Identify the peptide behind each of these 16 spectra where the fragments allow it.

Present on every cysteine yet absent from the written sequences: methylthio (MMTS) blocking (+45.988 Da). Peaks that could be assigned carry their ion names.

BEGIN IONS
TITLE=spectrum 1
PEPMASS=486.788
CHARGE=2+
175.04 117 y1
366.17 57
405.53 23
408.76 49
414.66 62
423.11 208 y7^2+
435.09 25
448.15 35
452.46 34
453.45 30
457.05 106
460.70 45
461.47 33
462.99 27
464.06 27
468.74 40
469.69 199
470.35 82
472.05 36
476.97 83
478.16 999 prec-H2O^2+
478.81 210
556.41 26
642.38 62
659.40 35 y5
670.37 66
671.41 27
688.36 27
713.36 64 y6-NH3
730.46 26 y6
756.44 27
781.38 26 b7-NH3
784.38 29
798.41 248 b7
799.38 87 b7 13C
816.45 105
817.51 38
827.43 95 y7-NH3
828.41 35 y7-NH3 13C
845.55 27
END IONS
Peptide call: KNASQLRR
Confidence in the match: probable
Other candidates: -
Chemical formula: C39H73N17O12
Calculated mass: 971.5625 Da
Bond coverage: 4 of 7

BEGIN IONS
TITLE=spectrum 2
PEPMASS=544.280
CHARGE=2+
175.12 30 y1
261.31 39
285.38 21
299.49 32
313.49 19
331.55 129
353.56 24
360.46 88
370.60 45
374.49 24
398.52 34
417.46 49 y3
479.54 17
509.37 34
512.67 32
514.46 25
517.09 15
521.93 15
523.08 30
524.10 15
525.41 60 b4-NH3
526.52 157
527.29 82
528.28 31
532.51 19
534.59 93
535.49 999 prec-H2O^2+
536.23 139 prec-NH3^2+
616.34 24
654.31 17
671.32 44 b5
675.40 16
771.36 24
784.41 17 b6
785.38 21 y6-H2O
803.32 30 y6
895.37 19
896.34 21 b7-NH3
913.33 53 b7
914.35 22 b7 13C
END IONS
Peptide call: QRQEEIER
Confidence in the match: probable
Other candidates: -
Chemical formula: C43H74N16O17
Calculated mass: 1086.5418 Da
Bond coverage: 4 of 7

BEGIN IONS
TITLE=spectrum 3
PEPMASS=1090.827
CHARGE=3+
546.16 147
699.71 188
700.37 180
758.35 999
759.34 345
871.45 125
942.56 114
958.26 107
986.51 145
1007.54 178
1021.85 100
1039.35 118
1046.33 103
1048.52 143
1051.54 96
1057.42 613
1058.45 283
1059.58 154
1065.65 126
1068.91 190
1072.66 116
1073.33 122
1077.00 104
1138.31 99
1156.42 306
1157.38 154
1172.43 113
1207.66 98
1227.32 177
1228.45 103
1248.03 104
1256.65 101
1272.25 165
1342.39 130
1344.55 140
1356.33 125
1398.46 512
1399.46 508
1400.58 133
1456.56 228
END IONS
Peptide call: no confident match

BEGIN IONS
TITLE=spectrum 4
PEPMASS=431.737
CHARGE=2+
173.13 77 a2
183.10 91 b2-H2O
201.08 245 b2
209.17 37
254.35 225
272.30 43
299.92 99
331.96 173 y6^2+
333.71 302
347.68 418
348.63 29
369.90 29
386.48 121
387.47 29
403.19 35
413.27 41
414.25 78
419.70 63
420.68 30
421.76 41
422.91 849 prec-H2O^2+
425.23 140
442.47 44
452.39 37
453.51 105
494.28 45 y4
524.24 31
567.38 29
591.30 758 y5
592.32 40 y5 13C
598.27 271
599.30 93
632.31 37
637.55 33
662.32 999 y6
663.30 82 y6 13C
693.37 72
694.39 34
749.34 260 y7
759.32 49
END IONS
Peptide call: LSAPPSYK
Confidence in the match: likely
Other candidates: -

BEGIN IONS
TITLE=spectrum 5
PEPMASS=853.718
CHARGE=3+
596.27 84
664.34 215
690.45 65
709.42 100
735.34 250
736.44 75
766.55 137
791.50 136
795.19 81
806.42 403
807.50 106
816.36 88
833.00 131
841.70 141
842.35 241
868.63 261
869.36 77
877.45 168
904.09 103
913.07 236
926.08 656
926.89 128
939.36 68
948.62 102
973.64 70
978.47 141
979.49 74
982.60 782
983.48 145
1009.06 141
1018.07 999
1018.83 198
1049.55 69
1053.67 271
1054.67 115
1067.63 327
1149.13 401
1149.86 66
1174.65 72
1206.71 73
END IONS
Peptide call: not identified

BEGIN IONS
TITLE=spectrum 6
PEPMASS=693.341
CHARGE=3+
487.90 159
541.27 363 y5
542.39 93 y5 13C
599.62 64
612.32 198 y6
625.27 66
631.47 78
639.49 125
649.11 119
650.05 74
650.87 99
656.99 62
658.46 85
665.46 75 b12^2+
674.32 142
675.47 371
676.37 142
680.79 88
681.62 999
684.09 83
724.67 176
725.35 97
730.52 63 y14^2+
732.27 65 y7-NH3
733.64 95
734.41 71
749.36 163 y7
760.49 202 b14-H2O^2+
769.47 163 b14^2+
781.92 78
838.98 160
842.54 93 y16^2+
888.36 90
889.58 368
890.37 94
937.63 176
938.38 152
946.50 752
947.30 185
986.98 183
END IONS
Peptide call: EHQSHHTSNSALHAPATPR
Confidence in the match: likely
Other candidates: -

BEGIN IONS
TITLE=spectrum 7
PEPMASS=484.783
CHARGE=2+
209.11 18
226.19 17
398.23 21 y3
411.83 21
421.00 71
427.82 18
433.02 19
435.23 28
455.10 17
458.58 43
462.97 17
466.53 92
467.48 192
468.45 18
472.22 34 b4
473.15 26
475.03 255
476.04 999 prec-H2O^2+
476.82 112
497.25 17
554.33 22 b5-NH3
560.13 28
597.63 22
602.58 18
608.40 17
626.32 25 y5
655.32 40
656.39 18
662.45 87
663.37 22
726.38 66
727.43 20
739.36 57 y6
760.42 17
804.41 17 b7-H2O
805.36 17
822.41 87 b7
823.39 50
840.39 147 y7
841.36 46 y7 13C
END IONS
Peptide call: KTLEVNHK
Confidence in the match: probable
Other candidates: -
Chemical formula: C42H73N13O13
Calculated mass: 967.5451 Da
Bond coverage: 6 of 7

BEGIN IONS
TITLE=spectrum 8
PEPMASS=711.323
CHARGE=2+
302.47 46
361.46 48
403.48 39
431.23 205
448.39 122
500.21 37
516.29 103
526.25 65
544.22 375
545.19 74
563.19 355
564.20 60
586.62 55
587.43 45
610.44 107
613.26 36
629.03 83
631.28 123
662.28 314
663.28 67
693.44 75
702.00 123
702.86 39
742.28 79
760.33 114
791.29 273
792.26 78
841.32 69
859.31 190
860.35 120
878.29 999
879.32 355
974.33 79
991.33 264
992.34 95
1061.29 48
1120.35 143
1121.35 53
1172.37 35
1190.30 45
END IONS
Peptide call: unassigned

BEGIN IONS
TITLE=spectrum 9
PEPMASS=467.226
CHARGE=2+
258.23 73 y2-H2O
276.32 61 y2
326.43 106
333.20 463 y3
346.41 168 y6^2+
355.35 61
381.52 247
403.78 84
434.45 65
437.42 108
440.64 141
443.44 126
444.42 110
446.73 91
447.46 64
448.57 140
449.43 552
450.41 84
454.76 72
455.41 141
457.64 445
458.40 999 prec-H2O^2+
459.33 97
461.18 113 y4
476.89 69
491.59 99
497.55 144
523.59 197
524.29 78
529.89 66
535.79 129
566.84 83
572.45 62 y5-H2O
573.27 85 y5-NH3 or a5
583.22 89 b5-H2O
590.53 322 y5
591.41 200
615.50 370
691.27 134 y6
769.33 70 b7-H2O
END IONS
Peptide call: ELTEQGEK
Confidence in the match: probable
Other candidates: -
Chemical formula: C38H64N10O17
Calculated mass: 932.4451 Da
Bond coverage: 5 of 7

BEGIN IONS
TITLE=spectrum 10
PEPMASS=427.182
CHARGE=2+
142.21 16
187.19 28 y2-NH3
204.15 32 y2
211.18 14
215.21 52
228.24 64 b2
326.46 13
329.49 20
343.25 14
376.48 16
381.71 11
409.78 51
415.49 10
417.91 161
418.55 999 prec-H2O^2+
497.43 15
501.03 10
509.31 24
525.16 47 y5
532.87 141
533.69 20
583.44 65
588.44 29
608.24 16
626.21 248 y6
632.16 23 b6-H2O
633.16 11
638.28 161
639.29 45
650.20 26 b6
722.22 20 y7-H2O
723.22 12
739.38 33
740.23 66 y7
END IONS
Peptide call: INTCGDGK
Confidence in the match: probable
Other candidates: -
Chemical formula: C32H56N10O13S2
Calculated mass: 852.3470 Da
Bond coverage: 4 of 7

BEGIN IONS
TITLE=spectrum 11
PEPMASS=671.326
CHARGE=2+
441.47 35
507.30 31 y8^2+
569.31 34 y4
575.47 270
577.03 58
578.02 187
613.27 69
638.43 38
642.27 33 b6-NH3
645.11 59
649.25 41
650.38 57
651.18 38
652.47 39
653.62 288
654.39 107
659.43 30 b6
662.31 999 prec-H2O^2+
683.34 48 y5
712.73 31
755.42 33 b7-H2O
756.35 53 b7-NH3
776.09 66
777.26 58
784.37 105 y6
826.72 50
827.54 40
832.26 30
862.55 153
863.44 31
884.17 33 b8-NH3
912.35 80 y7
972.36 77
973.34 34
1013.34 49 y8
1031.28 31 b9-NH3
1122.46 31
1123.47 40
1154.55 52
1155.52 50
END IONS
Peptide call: QAETQTNQFFK
Confidence in the match: confident
Other candidates: -
Chemical formula: C59H88N16O20
Calculated mass: 1340.6361 Da
Bond coverage: 5 of 10

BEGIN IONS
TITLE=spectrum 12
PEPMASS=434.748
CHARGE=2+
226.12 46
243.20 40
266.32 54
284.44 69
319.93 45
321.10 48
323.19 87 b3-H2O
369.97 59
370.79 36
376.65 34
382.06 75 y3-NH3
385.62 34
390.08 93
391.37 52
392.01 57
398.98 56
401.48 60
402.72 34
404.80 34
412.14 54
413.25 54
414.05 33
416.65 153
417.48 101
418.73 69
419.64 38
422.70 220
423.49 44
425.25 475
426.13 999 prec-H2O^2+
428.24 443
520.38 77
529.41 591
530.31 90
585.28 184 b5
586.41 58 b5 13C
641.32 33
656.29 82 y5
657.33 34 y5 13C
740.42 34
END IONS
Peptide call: VIKEDHK
Confidence in the match: possible
Other candidates: -

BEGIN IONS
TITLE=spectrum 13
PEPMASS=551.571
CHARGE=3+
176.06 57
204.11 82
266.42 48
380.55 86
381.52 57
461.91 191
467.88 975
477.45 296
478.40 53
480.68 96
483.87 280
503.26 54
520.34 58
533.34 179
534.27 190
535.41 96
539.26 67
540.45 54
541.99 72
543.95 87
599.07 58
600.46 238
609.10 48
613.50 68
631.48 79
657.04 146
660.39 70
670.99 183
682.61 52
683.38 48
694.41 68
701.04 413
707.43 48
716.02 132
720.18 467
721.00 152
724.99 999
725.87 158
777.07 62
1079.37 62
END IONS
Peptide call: no reliable match

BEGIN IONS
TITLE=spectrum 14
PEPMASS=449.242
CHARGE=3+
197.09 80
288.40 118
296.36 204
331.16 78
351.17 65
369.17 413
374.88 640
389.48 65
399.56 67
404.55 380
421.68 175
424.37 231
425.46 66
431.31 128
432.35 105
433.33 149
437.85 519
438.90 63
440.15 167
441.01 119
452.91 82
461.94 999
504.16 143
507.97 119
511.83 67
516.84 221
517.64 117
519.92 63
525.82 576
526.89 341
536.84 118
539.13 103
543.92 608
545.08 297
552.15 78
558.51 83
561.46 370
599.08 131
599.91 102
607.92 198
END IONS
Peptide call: not identified

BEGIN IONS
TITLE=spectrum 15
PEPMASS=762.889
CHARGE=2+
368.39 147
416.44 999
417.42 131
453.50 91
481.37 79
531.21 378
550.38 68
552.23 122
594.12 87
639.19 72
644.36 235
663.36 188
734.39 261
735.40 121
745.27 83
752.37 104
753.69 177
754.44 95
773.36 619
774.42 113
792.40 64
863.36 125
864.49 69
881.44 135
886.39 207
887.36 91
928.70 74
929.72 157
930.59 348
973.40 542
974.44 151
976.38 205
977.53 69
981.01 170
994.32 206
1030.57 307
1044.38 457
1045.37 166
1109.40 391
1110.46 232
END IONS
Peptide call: unknown

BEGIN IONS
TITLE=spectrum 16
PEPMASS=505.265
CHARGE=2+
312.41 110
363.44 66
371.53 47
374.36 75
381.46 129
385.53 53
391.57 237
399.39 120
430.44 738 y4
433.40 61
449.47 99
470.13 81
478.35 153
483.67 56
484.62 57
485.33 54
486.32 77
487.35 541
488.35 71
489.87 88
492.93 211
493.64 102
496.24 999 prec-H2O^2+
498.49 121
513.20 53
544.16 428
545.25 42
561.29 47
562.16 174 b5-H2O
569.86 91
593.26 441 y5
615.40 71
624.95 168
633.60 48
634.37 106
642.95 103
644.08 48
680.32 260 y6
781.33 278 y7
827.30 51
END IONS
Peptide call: EVTSYPSVK
Confidence in the match: likely
Other candidates: -

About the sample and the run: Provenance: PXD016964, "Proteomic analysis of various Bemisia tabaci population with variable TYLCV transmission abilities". This one is from Bemisia tabaci. Digestion protease: trypsin. The mass spectrometer used for acquisition was LTQ Orbitrap Velos. The fragment scans are low resolution (about ±0.5 m/z).